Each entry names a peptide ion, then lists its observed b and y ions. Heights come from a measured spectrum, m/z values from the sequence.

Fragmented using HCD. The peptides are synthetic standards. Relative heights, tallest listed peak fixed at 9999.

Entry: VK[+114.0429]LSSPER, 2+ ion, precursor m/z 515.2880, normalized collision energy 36
175.119|1000 <y1>;
342.214|400 <b2>;
401.214|900 <y3>;
455.298|300 <b3>;
465.754|800 <y7++>;
488.246|1000 <y4>;
575.278|5400 <y5>;
688.362|9999 <y6>;
930.500|1400 <y7>

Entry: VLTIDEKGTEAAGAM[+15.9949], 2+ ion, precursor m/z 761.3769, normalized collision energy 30
166.053|9999 <y1>;
213.160|3000 <b2>;
237.090|3200 <y2>;
294.112|3100 <y3>;
314.207|1500 <b3>;
365.149|1999 <y4>;
436.186|800 <y5>;
542.318|400 <b5>;
851.393|600 <y9>;
980.435|600 <y10>;
1086.568|500 <b10>;
1095.462|1700 <y11>;
1208.546|500 <y12>;
1228.642|600 <b12>;
1309.594|1500 <y13>;
1356.701|800 <b14>

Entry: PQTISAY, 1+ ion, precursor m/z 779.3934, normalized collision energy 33
182.081|1200 <y1>;
226.119|7900 <b2>;
253.118|600 <y2>;
327.166|9999 <b3>;
440.250|800 <b4>;
527.282|900 <b5>;
598.320|800 <b6>

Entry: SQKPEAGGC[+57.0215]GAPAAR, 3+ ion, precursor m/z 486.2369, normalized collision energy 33
175.119|900 <y1>;
207.627|2600 <y4++>;
216.098|1500 <b2>;
243.145|100 <y5++>;
246.156|300 <y2>;
317.193|800 <y3>;
344.193|100 <b3>;
349.677|100 <b7++>;
351.671|400 <y7++>;
378.188|200 <b8++>;
414.246|9999 <y4>;
444.211|200 <y10++>;
485.283|900 <y5>;
486.714|100 <b10++>;
542.305|4599 <y6>;
557.259|300 <y12++>;
570.288|200 <b5>;
621.306|1000 <y13++>;
641.325|300 <b6>;
698.347|300 <b7>;
702.335|700 <y7>;
755.368|600 <b8>;
759.357|300 <y8>;
816.378|300 <y9>;
887.415|300 <y10>;
972.420|300 <b10>;
1016.458|100 <y11>;
1113.511|200 <y12>

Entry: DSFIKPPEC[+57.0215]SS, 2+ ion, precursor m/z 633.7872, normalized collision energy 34
106.050|700 <y1>;
193.082|1899 <y2>;
203.066|1300 <b2>;
296.160|100 <b5++>;
350.135|2800 <b3>;
353.113|800 <y3>;
463.219|900 <b4>;
579.208|1200 <y5>;
676.261|9999 <y6>;
688.366|300 <b6>;
804.356|4199 <y7>;
914.462|400 <b8>;
917.440|1200 <y8>;
1064.508|300 <y9>;
1074.492|300 <b9>

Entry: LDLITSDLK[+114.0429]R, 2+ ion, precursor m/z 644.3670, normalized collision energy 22
175.119|500 <y1>;
229.118|800 <b2>;
342.202|4099 <b3>;
417.257|200 <y2>;
455.286|2099 <b4>;
473.769|600 <y7++>;
530.311|3000 <y8++>;
556.334|700 <b5>;
587.825|700 <y9++>;
645.368|900 <y4>;
732.400|3000 <y5>;
758.393|300 <b7>;
833.448|9999 <y6>;
946.532|2099 <y7>;
1059.616|700 <y8>;
1113.615|300 <b9>;
1174.643|200 <y9>

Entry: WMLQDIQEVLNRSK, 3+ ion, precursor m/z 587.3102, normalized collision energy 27
318.127|1100 <b2>;
358.724|200 <y6++>;
431.211|200 <b3>;
487.275|300 <y8++>;
504.289|400 <y4>;
543.817|600 <y9++>;
601.330|800 <y10++>;
617.373|900 <y5>;
665.360|2300 <y11++>;
674.297|200 <b5>;
716.441|500 <y6>;
721.902|9999 <y12++>;
787.422|4699 <y13++>;
807.409|200 <b13++>;
845.484|600 <y7>;
973.543|400 <y8>;
1201.654|200 <y10>

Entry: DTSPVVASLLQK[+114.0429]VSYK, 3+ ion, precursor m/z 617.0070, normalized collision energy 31
147.113|2700 <y1>;
217.082|5000 <b2>;
310.176|1700 <y2>;
397.208|5400 <y3>;
433.740|600 <y6++>;
490.282|1500 <y7++>;
496.277|3701 <y4>;
546.824|500 <y8++>;
590.340|1100 <y9++>;
599.304|400 <b6>;
625.859|1300 <y10++>;
675.393|3000 <y11++>;
724.927|1600 <y12++>;
738.414|5097 <y5>;
773.454|9999 <y13++>;
816.970|4299 <y14++>;
866.473|7001 <y6>;
979.557|4399 <y7>;
1092.641|1700 <y8>;
1179.673|3601 <y9>;
1250.710|3798 <y10>;
1349.779|1800 <y11>

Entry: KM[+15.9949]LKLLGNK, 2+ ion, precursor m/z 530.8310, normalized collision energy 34
147.113|9999 <y1>;
261.156|3141 <y2>;
318.177|5997 <y3>;
431.261|3141 <y4>;
466.784|6568 <y8++>;
517.317|1999 <b4>;
544.345|3999 <y5>;
672.440|2571 <y6>;
743.485|1714 <b6>;
785.524|9141 <y7>;
914.549|2571 <b8>;
932.560|5711 <y8>

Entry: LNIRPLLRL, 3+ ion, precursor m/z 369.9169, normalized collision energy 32
132.102|690 <y1>;
228.134|804 <b2>;
288.203|575 <y2>;
306.216|804 <y5++>;
384.266|4138 <y6++>;
401.287|1149 <y3>;
440.808|3679 <y7++>;
497.830|9999 <y8++>;
514.371|575 <y4>;
611.424|5170 <y5>;
707.456|920 <b6>

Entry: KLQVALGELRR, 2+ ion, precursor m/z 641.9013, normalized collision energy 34
175.119|9999 <y1>;
242.186|1212 <b2>;
331.220|303 <y2>;
370.245|1414 <b3>;
444.304|1414 <y3>;
457.283|404 <y8++>;
469.313|909 <b4>;
521.312|3434 <y9++>;
540.350|909 <b5>;
573.347|202 <y4>;
577.854|2221 <y10++>;
630.368|1717 <y5>;
653.434|505 <b6>;
743.452|1212 <y6>;
814.489|2322 <y7>;
839.499|404 <b8>;
913.558|1414 <y8>;
1041.616|909 <y9>;
1108.684|1414 <b10>;
1154.700|505 <y10>

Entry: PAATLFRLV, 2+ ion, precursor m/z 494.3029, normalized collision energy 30
169.097|6098 <b2>;
240.134|3000 <b3>;
341.182|800 <b4>;
379.221|800 <b7++>;
387.271|400 <y3>;
435.763|500 <b8++>;
454.266|200 <b5>;
534.340|2300 <y4>;
647.424|2600 <y5>;
748.472|4499 <y6>;
819.509|9999 <y7>;
890.546|7402 <y8>

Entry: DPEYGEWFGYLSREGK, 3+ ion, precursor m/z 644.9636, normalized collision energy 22
204.134|400 <y2>;
213.087|1999 <b2>;
342.130|4699 <b3>;
455.243|700 <y8++>;
505.193|1999 <b4>;
528.777|1200 <y9++>;
562.214|300 <b5>;
576.310|500 <y5>;
621.817|1500 <y10++>;
686.338|700 <y11++>;
689.394|400 <y6>;
691.257|200 <b6>;
714.849|9999 <y12++>;
796.381|8100 <y13++>;
860.902|4499 <y14++>;
865.378|400 <b14++>;
877.336|300 <b7>;
909.479|500 <y8>;
1081.426|300 <b9>